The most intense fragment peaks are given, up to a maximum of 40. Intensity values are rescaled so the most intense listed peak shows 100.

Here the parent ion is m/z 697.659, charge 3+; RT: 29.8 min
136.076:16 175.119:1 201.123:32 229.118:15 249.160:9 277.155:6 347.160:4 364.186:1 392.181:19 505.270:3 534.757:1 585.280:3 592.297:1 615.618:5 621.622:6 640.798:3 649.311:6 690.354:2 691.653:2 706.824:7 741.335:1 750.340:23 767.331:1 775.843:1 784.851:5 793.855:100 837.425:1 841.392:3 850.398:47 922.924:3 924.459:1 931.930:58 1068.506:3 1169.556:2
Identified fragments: 175.119 y1 +R, 690.354 y6, 837.425 y7 +F, 924.459 y8 +S, 1068.506 y10 +GS, 534.757 y10^2, 1169.556 y11 +T, 585.280 y11^2, 649.311 y12^2 +Q, 706.824 y13^2 +D, 750.340 y14^2 +S, 850.398 y16^2 +LS, 931.930 y17^2 +Y, 621.622 y17^3, 229.118 b2 +DI, 392.181 b3 +Y, 505.270 b4 +L, 592.297 b5 +S, 640.798 y12-17^2, 741.335 y14-18^2, 841.392 y16-18^2, 922.924 y17-18^2, 201.123 a2, 364.186 a3, 691.653 parent-18^3, 249.160 internal IY-28, 277.155 internal IY, 136.076 Y immonium
Call: DIYLSSDQTGSSFGKNSER (secure)
Modifications: none
Formula: C87H135N25O35
Stretches of unproven order: D1-I2, G10-S11, G14-E18

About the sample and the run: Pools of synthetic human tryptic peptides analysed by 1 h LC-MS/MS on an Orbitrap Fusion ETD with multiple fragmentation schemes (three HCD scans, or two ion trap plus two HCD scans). Sample conditions: run type: standard. How were the ions fragmented? By HCD. These are synthetic peptides, not a digest.